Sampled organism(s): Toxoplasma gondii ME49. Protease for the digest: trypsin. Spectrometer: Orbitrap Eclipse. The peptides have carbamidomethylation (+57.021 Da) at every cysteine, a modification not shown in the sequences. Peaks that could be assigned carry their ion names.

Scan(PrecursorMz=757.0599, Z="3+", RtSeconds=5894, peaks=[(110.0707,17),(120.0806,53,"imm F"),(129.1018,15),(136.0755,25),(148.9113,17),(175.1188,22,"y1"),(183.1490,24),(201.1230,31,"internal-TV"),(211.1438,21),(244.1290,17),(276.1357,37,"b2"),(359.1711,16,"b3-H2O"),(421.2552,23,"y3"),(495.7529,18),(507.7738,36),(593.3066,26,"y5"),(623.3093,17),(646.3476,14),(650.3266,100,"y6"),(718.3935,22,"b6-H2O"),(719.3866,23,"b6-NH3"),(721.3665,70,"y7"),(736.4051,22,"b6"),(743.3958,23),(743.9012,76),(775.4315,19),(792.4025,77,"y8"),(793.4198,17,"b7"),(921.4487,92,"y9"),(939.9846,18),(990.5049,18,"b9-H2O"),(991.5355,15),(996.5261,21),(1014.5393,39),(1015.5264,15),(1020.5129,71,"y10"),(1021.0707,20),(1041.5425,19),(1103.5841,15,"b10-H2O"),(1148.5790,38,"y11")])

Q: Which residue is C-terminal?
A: Residue: arginine (R).

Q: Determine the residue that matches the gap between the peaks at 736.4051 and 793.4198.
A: Peak-to-peak difference 57.0147; matches glycine (G), residue mass 57.0215.

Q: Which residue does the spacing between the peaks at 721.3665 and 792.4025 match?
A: For a gap of 71.0360, the match is alanine (A), with residue mass 71.0371.

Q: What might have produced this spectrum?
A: FQTVFLGQSIQVEAAGGDFVR - high

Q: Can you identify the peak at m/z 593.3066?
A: The peak at m/z 593.3066 is y5: the last 5 residues (GDFVR), charge 1+.